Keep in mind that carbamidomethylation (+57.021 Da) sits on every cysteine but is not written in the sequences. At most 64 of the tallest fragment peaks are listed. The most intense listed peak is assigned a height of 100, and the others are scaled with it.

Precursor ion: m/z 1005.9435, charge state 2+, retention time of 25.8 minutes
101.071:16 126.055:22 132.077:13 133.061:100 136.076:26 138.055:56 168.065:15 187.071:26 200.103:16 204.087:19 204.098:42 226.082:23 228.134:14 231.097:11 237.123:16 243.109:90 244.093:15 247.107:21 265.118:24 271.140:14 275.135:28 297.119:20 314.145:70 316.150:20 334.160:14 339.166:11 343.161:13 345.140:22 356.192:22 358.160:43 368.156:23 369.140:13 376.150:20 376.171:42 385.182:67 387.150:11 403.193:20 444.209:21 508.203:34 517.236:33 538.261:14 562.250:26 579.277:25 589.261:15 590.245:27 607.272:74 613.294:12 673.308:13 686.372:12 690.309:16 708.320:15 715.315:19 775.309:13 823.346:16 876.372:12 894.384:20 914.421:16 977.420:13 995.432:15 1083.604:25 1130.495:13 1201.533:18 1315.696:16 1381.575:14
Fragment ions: Imm-Q at 101.07; y1 at 133.06; Imm-Y at 136.08; y2-NH3 at 187.07; QA internal at 200.10; y2 at 204.10; EN-H2O internal at 226.08; IN internal at 228.13; TE internal at 231.10; a2 at 237.12; NQ internal at 243.11; EN internal at 244.09; b2-H2O at 247.11; b2 at 265.12; QAA internal at 271.14; y3 at 275.14; NQA internal at 314.15; VTD internal at 316.15; ENV internal at 343.16; TEN internal at 345.14; QIN internal at 356.19; EEQ-H2O internal at 369.14; b3-H2O at 376.15; y4-H2O at 385.18; EEQ internal at 387.15; y4 at 403.19; TENV internal at 444.21; b4 at 508.20; y5 at 517.24; a5 at 579.28; b5-H2O at 589.26; b5-NH3 at 590.25; b5 at 607.27; y6-NH3 at 613.29; b6-H2O at 690.31; b6 at 708.32; b7 at 823.35; b8-H2O at 876.37; b8 at 894.38; b9-H2O at 977.42; b9 at 995.43; b12 at 1381.58
ID: YTENVTDATEEQINQAAN - 0.90
Modifications: none
Theoretical neutral mass: 2009.8814 Da
Explained intensity: 71%
Backbone bonds with an ion: 13 of 17
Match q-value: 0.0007

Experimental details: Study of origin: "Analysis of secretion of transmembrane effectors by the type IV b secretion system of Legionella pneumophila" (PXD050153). The analysed material came from Legionella pneumophila. The peptides come from proteins digested with trypsin. Mass spectrometer Q Exactive, fragmentation HCD.